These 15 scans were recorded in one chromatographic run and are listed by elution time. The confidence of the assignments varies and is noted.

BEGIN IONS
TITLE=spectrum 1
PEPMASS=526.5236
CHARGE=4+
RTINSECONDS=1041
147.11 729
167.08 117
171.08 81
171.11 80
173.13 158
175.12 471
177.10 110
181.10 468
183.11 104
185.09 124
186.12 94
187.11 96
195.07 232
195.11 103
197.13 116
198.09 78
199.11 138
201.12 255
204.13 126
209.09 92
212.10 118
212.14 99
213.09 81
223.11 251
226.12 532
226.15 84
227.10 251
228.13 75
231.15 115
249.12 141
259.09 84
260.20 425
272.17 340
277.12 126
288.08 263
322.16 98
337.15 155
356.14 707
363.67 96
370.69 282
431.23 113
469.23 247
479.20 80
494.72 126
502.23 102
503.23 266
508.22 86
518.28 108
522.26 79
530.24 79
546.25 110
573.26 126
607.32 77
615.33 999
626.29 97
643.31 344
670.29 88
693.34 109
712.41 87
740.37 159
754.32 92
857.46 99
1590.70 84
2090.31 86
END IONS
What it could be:
  KFENAKD[Carbamidomethyl]DLQNKPEEIK - 65%
  none of these - 35%
Ion assignments: 615.33 y5, 147.11 y1, 356.14 PEE internal, 260.20 y2, 503.23 b8^2, 469.23 PEEI internal, 573.26 b5-NH3, 494.72 b8-NH3^2, 693.34 y11^2, 518.28 y4, 502.23 b4-NH3, 857.46 y7, 607.32 y10^2

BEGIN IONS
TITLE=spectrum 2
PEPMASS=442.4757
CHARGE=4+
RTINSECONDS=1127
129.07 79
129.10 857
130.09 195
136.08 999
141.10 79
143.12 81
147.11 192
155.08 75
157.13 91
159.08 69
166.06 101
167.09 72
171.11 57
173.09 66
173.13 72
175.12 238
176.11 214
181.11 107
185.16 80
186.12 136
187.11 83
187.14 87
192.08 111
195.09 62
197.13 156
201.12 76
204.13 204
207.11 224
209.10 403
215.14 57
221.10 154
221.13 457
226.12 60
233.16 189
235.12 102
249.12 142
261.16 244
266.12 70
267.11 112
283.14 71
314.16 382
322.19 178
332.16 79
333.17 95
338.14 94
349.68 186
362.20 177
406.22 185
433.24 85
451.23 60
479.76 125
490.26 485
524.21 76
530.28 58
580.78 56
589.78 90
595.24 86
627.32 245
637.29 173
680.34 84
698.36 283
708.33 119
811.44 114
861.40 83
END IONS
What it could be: no reliable match

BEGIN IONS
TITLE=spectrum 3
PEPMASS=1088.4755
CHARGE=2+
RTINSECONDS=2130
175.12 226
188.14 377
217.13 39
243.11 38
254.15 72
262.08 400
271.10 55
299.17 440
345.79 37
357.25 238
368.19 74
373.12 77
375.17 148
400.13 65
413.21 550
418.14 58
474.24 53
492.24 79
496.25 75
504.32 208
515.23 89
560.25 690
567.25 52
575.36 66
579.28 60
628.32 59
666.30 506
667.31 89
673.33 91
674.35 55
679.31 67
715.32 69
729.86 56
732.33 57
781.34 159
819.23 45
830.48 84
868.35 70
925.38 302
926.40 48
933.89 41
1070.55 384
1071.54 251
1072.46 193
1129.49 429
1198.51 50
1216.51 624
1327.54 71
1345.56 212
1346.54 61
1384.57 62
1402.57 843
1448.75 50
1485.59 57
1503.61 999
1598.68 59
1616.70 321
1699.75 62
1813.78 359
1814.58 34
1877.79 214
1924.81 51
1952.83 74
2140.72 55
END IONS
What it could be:
  [Carbamidomethyl]-LQNM[Oxidation]ITGESGFGSDSSSTER - 75%
  none of these - 25%
Ion assignments: 1503.61 y15, 1402.57 y14, 560.25 b4, 1216.51 y12, 413.21 b3, 666.30 y6, 299.17 b2, 1129.49 y11, 262.08 NM[Oxidation] internal, 1813.78 y18-CH4SO, 1616.70 y16, 925.38 y9, 175.12 y1, 1877.79 y18, 1345.56 y13, 1072.46 y10, 781.34 y7, 375.17 NM[Oxidation]I internal, 673.33 b5, 492.24 y4, 1327.54 y13-H2O, 868.35 y8, 1384.57 y14-H2O, 579.28 y5, 1598.68 y16-H2O, 1485.59 y15-H2O, 474.24 y4-H2O, 1198.51 y12-H2O, 243.11 QN internal

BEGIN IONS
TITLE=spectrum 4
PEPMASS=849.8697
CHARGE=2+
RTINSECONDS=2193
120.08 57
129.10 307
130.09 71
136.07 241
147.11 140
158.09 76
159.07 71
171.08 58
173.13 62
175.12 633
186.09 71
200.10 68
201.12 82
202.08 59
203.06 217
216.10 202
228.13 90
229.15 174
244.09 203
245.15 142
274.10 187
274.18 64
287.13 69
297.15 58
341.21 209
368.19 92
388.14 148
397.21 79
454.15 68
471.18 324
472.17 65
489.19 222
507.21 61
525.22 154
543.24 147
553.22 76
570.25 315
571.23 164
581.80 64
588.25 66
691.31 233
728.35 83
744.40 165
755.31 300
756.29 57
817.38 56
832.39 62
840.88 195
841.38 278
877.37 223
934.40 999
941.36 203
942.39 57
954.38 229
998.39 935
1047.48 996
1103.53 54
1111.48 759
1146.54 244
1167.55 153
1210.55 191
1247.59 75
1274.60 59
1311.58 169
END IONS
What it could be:
  SN[Deamidated]ANTVIGGEGGGFM[Oxidation]DR - 95%
Modifications: deamidation on N2 and oxidation on M15
Calculated mass: 1697.7315 Da
Cleavages seen: 9 of 16
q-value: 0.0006
Protein's organism: Phaeodactylum tricornutum
Order not fixed by the main ion series: S1-N2, G9-E10, G11-D16
Ion assignments: 934.40 y10-CH4SO, 1047.48 y11-CH4SO, 998.39 y10, 1111.48 y11, 175.12 y1, 471.18 b5-H2O, 570.25 b6-H2O, 755.31 y7, 1146.54 y12-CH4SO, 691.31 y7-CH4SO, 877.37 y9-CH4SO, 489.19 b5, 203.06 b2, 244.09 GGE internal, 941.36 y9, 216.10 NT internal, 1210.55 y12, 274.10 b3, 1311.58 y13, 571.23 b6-NH3, 388.14 b4, 228.13 IGG internal, 201.12 TV internal, 158.09 y1-NH3, 1247.59 y13-CH4SO, 186.09 AN internal, 287.13 ANT internal, 588.25 b6, 472.17 b5-NH3, 173.13 TV-CO internal, 120.08 immonium F

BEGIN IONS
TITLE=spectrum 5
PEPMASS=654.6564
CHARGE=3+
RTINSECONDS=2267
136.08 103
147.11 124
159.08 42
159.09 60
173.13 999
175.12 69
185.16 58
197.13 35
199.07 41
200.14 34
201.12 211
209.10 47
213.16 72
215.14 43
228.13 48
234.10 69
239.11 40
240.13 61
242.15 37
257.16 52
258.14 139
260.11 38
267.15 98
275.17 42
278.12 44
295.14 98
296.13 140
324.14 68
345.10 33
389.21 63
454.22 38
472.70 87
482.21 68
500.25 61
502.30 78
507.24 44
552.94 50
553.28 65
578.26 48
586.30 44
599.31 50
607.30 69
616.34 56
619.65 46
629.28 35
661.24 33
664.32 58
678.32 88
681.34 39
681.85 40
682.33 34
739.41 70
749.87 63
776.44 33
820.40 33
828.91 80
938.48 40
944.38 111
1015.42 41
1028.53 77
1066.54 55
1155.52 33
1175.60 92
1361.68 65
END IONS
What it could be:
  [Carbamidomethyl]-TVGTHWFSEMINLNQK - 55%
  TVGTHWFSE[Carbamidomethyl]MINLNQK - 10%
  none of these - 35%
Positional isomers that this scan does not fully resolve.
Ion assignments under the best match: 258.14 b2, 147.11 y1, 502.30 y4, 553.28 b5, 389.21 y3, 240.13 b2-H2O, 159.09 immonium W, 616.34 y5, 257.16 y2-H2O, 599.31 y5-NH3, 275.17 y2, 159.08 b1

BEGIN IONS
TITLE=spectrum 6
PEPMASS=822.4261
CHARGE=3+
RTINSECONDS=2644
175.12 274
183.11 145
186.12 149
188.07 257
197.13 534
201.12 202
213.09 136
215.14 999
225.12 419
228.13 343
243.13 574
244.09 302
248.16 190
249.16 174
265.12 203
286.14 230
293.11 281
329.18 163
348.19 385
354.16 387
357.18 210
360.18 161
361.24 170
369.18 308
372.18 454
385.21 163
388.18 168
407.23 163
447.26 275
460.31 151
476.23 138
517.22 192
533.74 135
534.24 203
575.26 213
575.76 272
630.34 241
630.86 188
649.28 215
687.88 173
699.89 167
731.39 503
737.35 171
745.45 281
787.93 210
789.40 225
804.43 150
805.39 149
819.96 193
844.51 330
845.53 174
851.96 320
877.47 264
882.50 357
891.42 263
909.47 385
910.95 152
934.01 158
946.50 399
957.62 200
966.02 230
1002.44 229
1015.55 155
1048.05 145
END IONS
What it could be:
  ELEYLDGAISN[Deamidated]GKKPM[Oxidation]AAIVGGSK - 75%
  none of these - 25%
Ion assignments: 215.14 a2, 243.13 b2, 731.39 y15^2, 372.18 b3, 225.12 b2-H2O, 946.50 y10, 354.16 b3-H2O, 348.19 y4, 909.47 y19^2, 882.50 y10-CH4SO, 851.96 y18^2, 244.09 DGA internal, 447.26 y5, 877.47 y19-CH4SO^2, 286.14 LDG internal, 966.02 y20^2, 787.93 y16^2, 357.18 LDGA internal, 819.96 y18-CH4SO^2, 517.22 b4-H2O, 687.88 y14^2, 388.18 SN[Deamidated]GK internal, 329.18 GAIS internal, 934.01 y20-CH4SO^2

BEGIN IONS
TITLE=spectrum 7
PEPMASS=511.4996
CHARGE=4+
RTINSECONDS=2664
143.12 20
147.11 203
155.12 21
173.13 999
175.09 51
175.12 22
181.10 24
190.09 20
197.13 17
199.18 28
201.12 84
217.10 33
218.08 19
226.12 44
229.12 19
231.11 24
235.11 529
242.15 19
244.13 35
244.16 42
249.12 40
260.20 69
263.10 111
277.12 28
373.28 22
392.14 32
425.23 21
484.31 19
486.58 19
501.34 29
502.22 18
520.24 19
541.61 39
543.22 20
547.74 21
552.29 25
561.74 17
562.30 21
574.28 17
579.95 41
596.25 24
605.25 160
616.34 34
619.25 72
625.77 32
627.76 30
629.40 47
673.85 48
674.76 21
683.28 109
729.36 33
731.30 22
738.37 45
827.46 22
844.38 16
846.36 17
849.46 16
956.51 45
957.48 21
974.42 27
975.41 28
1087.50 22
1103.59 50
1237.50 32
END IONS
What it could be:
  SID[Carbamidomethyl]FEDKFEDMGAQLIK - 20%
  [Carbamidomethyl]-SIDFEDKFEDMGAQLIK - 10%
  none of these - 70%
Positional isomers that this scan does not fully resolve.
Ion assignments under the best match: 173.13 a2, 147.11 y1, 201.12 b2, 260.20 y2, 629.40 y6, 392.14 FED internal, 501.34 y4, 373.28 y3, 484.31 y4-NH3, 520.24 b4, 502.22 b4-H2O

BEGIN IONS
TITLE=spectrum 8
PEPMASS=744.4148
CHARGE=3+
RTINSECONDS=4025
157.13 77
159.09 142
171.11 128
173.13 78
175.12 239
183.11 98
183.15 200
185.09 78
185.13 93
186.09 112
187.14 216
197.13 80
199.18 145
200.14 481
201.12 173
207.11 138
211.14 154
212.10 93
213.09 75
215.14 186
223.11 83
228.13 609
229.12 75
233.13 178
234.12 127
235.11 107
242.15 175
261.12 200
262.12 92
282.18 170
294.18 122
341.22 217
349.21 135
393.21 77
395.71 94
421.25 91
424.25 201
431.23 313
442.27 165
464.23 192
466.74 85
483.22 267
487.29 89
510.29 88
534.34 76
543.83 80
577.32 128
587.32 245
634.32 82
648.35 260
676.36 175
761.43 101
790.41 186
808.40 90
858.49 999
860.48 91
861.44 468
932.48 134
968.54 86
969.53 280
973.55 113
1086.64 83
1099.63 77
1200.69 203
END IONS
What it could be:
  [Carbamidomethyl]-VALTYANAAVTLQPIAIDTTK - 75%
  none of these - 25%
Ion assignments: 858.49 y8, 228.13 b2, 200.14 a2, 861.44 b8, 969.53 y9-NH3, 648.35 y6, 587.32 b5-H2O, 341.22 b3, 187.14 LT-CO internal, 1200.69 y11, 424.25 b4-H2O, 183.15 PI-CO internal, 464.23 y4, 215.14 LT internal, 790.41 b7, 242.15 LQ internal, 676.36 b6, 201.12 VT internal, 282.18 PIA internal, 442.27 b4, 211.14 PI internal, 207.11 YA-CO internal, 349.21 y3, 932.48 b9, 577.32 y5, 171.11 AV internal, 186.09 AN internal, 235.11 YA internal, 761.43 y7, 183.11 VT-H2O internal, 185.13 AL internal, 510.29 PIAID internal, 968.54 y9-H2O, 197.13 LT-H2O internal, 173.13 VT-CO internal, 1099.63 y10, 157.13 AL-CO internal, 229.12 ID internal

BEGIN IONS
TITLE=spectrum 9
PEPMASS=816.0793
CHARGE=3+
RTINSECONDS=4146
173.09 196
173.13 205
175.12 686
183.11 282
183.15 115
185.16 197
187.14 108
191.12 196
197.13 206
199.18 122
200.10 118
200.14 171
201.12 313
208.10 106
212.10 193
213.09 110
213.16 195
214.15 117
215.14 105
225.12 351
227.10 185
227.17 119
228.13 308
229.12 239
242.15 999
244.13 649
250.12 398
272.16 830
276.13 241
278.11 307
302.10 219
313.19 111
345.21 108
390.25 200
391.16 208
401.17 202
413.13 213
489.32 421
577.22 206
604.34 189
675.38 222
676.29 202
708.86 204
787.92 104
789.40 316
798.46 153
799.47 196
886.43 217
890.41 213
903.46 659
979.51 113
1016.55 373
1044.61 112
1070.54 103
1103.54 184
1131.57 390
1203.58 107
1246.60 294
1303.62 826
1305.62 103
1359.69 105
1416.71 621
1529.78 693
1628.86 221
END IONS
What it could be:
  IQADDFQVLLD[Carbamidomethyl]DINNADVSKR - 75%
  none of these - 25%
Ion assignments: 242.15 b2, 1303.62 y11, 1529.78 y13, 175.12 y1, 903.46 y8, 1416.71 y12, 489.32 y4, 1131.57 y10, 1016.55 y9, 225.12 b2-NH3, 201.12 DI-CO internal, 228.13 QV internal, 276.13 FQ internal, 229.12 DI internal, 675.38 y6, 1628.86 y14, 302.10 ADD internal, 886.43 y8-NH3, 391.16 DFQ internal, 708.86 y12^2, 401.17 LD[Carbamidomethyl]D internal, 390.25 y3, 185.16 VL-CO internal, 213.16 VL internal, 604.34 y5, 200.14 QV-CO internal, 199.18 LL-CO internal, 227.17 LL internal, 200.10 QA internal, 214.15 a2, 313.19 b3

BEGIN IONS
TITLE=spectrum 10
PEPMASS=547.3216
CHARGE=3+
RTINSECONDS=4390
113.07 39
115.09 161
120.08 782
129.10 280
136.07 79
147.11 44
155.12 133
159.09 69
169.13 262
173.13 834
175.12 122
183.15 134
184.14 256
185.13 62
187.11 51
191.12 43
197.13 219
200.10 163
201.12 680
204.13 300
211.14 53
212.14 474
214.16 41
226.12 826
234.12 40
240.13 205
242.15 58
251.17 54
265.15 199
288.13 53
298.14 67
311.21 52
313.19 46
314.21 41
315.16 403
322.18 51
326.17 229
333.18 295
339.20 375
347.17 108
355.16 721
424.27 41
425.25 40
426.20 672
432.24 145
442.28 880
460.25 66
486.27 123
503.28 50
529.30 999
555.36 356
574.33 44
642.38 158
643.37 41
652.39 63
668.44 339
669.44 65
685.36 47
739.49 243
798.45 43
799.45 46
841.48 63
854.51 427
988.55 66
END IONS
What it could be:
  SLLPQIFAQLPVE[Carbamidomethyl]K - 50%
  SLLPQIFAQLPVEK[Carbamidomethyl] - 20%
  none of these - 30%
Positional isomers that this scan does not fully resolve.
Ion assignments under the best match: 529.30 y4, 173.13 a2, 120.08 immonium F, 201.12 b2, 315.16 y2-H2O, 339.20 LPQ internal, 333.18 y2, 129.10 y1-H2O, 265.15 y4^2, 642.38 y5, 432.24 y3, 486.27 PQIF internal, 347.17 FAQ internal, 988.55 y8, 460.25 QIFA internal, 652.39 b6, 841.48 y7, 685.36 PQIFAQ internal, 313.19 AQL internal, 147.11 y1, 314.21 b3

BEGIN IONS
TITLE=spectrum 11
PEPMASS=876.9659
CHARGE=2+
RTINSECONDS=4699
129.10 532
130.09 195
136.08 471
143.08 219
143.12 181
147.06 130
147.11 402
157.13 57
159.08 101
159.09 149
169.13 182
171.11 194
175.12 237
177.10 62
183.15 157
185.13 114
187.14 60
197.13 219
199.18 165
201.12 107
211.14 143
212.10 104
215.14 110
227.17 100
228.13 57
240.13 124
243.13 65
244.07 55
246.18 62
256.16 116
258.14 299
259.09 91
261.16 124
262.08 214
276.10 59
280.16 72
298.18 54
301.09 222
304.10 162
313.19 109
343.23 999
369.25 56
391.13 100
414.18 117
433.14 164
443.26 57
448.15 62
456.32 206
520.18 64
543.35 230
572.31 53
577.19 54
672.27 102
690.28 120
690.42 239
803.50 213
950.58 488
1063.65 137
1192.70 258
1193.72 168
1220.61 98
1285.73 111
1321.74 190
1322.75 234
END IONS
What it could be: no reliable match

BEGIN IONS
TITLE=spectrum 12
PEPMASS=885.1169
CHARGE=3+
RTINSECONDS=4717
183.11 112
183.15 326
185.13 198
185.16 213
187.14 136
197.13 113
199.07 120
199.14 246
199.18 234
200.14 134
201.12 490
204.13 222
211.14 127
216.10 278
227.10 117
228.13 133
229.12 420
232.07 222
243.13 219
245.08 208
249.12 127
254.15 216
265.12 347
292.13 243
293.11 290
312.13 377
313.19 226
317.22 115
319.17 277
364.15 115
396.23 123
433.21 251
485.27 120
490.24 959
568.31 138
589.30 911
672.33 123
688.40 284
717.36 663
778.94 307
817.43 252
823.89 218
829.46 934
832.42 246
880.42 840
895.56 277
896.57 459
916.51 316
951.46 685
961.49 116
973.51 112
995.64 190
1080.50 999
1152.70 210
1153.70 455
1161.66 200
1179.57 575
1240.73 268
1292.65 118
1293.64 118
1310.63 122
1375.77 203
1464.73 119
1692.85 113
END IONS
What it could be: unassigned

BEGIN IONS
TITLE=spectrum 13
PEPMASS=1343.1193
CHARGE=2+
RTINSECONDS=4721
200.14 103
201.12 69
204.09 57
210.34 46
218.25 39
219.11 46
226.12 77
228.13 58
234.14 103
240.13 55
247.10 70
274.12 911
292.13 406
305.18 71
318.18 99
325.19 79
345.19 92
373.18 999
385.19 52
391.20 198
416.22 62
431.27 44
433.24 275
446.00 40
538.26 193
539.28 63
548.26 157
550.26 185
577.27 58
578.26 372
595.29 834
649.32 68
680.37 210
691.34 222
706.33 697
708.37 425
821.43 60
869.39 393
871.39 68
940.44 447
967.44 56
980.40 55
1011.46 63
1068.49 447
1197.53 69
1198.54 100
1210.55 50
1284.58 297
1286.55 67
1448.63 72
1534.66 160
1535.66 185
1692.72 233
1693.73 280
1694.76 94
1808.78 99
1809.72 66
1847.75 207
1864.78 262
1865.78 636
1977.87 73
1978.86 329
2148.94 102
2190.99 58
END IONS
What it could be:
  [Carbamidomethyl]-FSVFGLIGDGTSYSEGAAYGTDQASK - 65%
  none of these - 35%
Ion assignments: 373.18 b3-H2O, 274.12 b2-H2O, 595.29 b5, 706.33 y7, 1068.49 y11, 940.44 y9, 708.37 b6, 292.13 b2, 869.39 y8, 1284.58 y13, 1693.73 y17 iso1, 433.24 y4, 1864.78 y19, 1692.72 y17, 680.37 a6, 1847.75 y19-NH3, 391.20 b3, 538.26 b4, 1535.66 y15 iso1, 1534.66 y15, 548.26 y5, 234.14 y2, 1198.54 y12 iso1, 318.18 FGL internal, 1977.87 y20, 305.18 y3, 1197.53 y12, 649.32 y6, 1011.46 y10, 416.22 y4-NH3, 577.27 b5-H2O, 431.27 FGLI internal

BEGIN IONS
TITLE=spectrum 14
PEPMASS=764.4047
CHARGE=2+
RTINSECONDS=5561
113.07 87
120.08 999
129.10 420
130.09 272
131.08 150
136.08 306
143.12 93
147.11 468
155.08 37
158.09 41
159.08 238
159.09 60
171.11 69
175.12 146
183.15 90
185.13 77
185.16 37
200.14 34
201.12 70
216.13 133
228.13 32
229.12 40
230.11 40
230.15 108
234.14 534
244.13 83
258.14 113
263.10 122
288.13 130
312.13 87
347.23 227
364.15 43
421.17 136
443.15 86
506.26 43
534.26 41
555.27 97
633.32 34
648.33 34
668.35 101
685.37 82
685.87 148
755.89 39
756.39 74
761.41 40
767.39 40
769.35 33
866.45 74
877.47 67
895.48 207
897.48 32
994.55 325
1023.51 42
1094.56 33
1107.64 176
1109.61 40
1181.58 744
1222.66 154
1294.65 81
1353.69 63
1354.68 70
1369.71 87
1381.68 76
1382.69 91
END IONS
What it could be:
  GTFDLVNILADLSK and a sodium ion in place of a proton (+21.982 Da), position not fixed by the fragments - 90%
Protein's organism: Phaeodactylum tricornutum
Ion assignments: 120.08 immonium F, 1181.58 b11, 234.14 y2, 147.11 y1, 129.10 y1-H2O, 994.55 y9, 130.09 y1-NH3, 159.08 b2, 347.23 y3, 895.48 y8, 1107.64 y10, 1222.66 y11, 131.08 a2, 421.17 b4, 216.13 y2-H2O, 288.13 b3-H2O, 263.10 FD internal, 668.35 y6, 555.27 y5, 1369.71 y12, 685.37 y12^2, 1294.65 b12, 185.13 LA internal, 1381.68 b13, 201.12 LS internal, 877.47 y8-H2O, 506.26 a5, 364.15 TFD internal, 534.26 b5, 229.12 DL internal, 755.89 p-NH3^2, 633.32 b6, 200.14 NI-CO internal, 228.13 NI internal

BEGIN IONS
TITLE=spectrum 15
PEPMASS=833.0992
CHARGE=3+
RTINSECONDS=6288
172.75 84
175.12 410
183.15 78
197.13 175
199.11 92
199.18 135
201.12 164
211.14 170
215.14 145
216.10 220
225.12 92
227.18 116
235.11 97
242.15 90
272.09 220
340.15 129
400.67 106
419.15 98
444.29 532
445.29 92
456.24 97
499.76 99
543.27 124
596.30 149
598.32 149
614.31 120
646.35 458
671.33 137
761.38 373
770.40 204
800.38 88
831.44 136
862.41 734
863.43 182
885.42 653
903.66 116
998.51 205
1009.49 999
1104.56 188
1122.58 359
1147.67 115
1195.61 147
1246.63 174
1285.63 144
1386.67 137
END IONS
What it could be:
  [Carbamidomethyl]-SPTLSAGVDLLTYLFTDSDGLVR - 55%
  none of these - 45%
Ion assignments: 1009.49 y9, 862.41 y8, 885.42 b9, 444.29 y4, 646.35 y6, 175.12 y1, 761.38 y7, 1122.58 y10, 216.10 SAG internal, 998.51 b10, 770.40 b8, 1104.56 y10-H2O, 197.13 TL-H2O internal, 201.12 LS internal, 596.30 b6-H2O, 215.14 TL internal, 1285.63 y11, 671.33 b7, 1386.67 y12, 199.18 LL-CO internal, 543.27 b5, 614.31 b6, 227.18 LL internal, 456.24 b4, 199.11 PT internal

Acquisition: The sample was sourced from Phaeodactylum tricornutum. Cells grown in Mf medium, then 3 days iron-deficient ± 1 µM Ga(III)-DFCH; sonication with digitonin, acetone precipitation, trypsin digestion, ZipTip desalting; nanoLC C18 50 cm, 2 h gradient, Q Exactive Plus, HCD Top20 DDA. Proteolysis was carried out with trypsin. The peptides were measured on Q Exactive Plus.